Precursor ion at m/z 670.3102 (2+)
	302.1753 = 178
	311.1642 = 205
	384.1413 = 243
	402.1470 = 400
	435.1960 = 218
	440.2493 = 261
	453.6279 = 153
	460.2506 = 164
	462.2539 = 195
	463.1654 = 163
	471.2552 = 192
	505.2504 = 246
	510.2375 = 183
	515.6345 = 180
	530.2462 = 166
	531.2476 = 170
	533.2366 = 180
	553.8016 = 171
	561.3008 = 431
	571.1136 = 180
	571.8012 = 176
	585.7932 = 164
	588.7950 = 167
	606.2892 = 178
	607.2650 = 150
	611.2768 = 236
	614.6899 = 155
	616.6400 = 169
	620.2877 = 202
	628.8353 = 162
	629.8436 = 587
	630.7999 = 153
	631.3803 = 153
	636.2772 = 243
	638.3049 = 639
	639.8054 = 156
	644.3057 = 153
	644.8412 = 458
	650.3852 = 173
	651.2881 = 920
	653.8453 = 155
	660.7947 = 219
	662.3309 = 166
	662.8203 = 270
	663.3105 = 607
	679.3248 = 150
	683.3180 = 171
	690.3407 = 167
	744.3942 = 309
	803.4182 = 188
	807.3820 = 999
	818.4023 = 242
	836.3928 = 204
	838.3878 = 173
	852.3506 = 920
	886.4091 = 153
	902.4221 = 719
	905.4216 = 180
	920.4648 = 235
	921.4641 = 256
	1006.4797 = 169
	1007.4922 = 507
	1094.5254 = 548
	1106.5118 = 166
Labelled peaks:
651.2881,y(6)
807.3820,y(8)
920.4648,y(9)
1007.4922,y(10)
1094.5254,y(11)
533.2366,b(5)
402.1470,b(4)-H2O
921.4641,y(9) isotope
Peptide call: AC[Propionamide]SSLGVSGGTC[Propionamide]R [probable, 90%]
Mods: propionamide on C2 and propionamide on C12
Monoisotopic mass: 1338.6020 Da
Precursor mass error: +2.9 ppm
Cleavages seen: 5 of 12
Observed mass: 1338.606 Da
Residues whose order the peaks leave open: A1-C2, G6-V7, S8-R13

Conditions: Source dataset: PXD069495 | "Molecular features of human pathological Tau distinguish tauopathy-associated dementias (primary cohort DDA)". This one is from Homo sapiens. Recorded for this sample: material: cerebral cortex; clinical group: chronic traumatic encephalopathy; extract: sarkosyl-insoluble fraction. Digestion of the proteins employed trypsin. The instrument in this experiment was timsTOF Pro.